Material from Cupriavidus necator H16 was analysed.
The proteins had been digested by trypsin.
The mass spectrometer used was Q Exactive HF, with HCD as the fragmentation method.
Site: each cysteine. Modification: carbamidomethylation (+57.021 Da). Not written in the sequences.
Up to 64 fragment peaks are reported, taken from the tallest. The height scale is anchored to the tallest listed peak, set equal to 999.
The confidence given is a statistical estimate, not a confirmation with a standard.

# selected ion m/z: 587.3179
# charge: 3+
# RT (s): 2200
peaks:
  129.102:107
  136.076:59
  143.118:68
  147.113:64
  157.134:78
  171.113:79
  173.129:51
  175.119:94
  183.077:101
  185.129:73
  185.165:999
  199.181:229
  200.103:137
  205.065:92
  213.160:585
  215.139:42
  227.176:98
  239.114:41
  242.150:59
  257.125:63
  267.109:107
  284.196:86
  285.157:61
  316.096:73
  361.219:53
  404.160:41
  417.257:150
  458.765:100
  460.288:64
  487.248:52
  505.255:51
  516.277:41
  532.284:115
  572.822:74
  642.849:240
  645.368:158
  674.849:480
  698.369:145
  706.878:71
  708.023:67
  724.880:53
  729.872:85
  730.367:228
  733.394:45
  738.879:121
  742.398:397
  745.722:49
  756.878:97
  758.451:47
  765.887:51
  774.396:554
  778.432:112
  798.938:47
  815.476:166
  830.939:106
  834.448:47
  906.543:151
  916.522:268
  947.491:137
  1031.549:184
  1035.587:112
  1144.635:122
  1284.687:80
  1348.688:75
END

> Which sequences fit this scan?
VLAQGM(+15.99)LDTGLLDRNK
How sure: firm
Other contenders: none found

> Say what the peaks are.
- 129.102: y1-H2O+
- 143.118: internal GL-CO
- 147.113: y1+
- 157.134: internal LA-CO
- 171.113: internal GL
- 185.129: internal LA
- 185.165: a2+
- 199.181: internal LL-CO
- 200.103: internal AQ
- 205.065: internal GM(+15.99)
- 213.160: b2+
- 227.176: internal LL
- 257.125: internal AQG
- 284.196: b3+
- 404.160: internal AQGM(+15.99)
- 417.257: y3+
- 458.765: y8++
- 516.277: y9++
- 532.284: y4+
- 572.822: y10++
- 642.849: y12-CH4SO++
- 645.368: y5+
- 674.849: y12++
- 706.878: y13-CH4SO++
- 729.872: y13-H2O++
- 730.367: y13-NH3++
- 738.879: y13++
- 742.398: y14-CH4SO++
- 758.451: y6+
- 765.887: y14-NH3++
- 774.396: y14++
- 798.938: y15-CH4SO++
- 815.476: y7+
- 830.939: y15++
- 916.522: y8+
- 1031.549: y9+
- 1144.635: y10+
- 1284.687: y12-CH4SO+
- 1348.688: y12+